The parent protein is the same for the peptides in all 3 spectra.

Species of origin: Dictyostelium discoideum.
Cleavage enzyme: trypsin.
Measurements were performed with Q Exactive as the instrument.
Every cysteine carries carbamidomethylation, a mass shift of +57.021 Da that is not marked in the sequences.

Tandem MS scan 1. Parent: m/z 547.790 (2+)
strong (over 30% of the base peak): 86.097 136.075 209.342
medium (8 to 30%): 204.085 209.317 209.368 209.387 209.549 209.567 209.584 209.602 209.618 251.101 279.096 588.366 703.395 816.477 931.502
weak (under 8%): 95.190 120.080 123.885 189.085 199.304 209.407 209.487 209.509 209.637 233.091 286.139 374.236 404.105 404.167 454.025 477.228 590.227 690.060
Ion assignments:
- 374.24: y3
- 588.37: y5
- 703.40: y6
- 816.48: y7
- 931.50: y8
- 279.10: b2
- 251.10: a2
- 86.10: immonium L/I
- 136.08: immonium Y
Candidates, best first:
- YDIDTINLK [99%]

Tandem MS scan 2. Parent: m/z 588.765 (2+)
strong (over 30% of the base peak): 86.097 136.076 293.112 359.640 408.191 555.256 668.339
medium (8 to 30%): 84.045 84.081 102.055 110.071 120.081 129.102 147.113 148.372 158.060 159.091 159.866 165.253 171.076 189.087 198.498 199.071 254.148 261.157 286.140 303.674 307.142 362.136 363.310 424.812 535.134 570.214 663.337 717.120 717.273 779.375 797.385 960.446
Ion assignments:
- 147.11: y1
- 307.14: y2
- 408.19: y3
- 555.26: y4
- 668.34: y5
- 797.39: y6
- 960.45: y7
- 129.10: y1-H2O
- 779.38: y6-H2O
- 199.07: b2-H2O
- 362.14: b3-H2O
- 102.06: a1
- 189.09: a2
- 261.16: int. IF
- 293.11: int. YE
- 84.05: immonium E-H2O
- 84.08: immonium K-NH3
- 86.10: immonium L/I
- 120.08: immonium F
- 136.08: immonium Y
Candidates, best first:
- ESYEIFTCK [99%]

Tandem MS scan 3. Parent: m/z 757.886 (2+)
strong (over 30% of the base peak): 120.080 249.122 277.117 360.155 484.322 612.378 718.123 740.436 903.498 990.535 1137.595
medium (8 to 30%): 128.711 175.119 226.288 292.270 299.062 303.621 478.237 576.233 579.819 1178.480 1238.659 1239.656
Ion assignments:
- 175.12: y1
- 484.32: y4
- 612.38: y5
- 740.44: y6
- 903.50: y7
- 990.54: y8
- 1137.60: y9
- 1238.66: y10
- 277.12: b2
- 360.16: b3-H2O
- 249.12: a2
- 120.08: immonium F
- 1239.66: y10 isotope
Candidates, best first:
- EFTFSYQQPVIR [99%]

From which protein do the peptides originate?
IPT/TIG domain-containing protein (DDB_G0269740, Q55D91).

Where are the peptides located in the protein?
ESYEIFTCK (58-66), YDIDTINLK (74-82), EFTFSYQQPVIR (526-537).

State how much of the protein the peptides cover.
Coverage 4% (30/755 residues).